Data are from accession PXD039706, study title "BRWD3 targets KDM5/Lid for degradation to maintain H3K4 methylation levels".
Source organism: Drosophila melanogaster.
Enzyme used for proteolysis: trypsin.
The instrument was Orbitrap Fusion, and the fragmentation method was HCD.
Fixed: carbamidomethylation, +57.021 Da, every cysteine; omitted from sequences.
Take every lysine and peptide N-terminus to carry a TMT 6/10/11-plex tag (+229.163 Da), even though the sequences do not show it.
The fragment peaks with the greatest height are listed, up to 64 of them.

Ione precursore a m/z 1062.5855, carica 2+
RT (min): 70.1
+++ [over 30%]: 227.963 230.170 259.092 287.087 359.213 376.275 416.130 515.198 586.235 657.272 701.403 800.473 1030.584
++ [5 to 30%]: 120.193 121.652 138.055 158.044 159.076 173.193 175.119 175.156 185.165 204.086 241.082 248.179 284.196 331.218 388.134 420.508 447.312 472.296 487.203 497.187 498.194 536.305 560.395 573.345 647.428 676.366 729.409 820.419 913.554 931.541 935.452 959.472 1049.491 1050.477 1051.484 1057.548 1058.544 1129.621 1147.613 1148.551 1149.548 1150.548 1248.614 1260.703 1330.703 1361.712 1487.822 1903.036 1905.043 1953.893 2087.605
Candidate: ELTQVLSESNM[+15.9949]SLAK 99%
Elemental formula: C85[13C]8H160N20[15N]2O31S
Monoisotopic mass: 2123.1550 Da
Share of listed intensity explained: 34%
Backbone bonds with an ion: 12 of 14
Stretches of unproven order: S7-E8, S9-N10
Assigned peaks: 230.170 is tag ion, 331.218 is a1, 359.213 is b1, 376.275 is y1, 447.312 is y2, 472.296 is b2, 560.395 is y3, 573.345 is b3, 647.428 is y4, 701.403 is b4, 800.473 is b5, 913.554 is b6, 931.541 is y7-CH4SO, 1030.584 is precursor-CH4SO 2+, 1129.621 is b8, 1147.613 is y9-CH4SO, 1260.703 is y10-CH4SO, 1330.703 is b10, 1487.822 is y12-CH4SO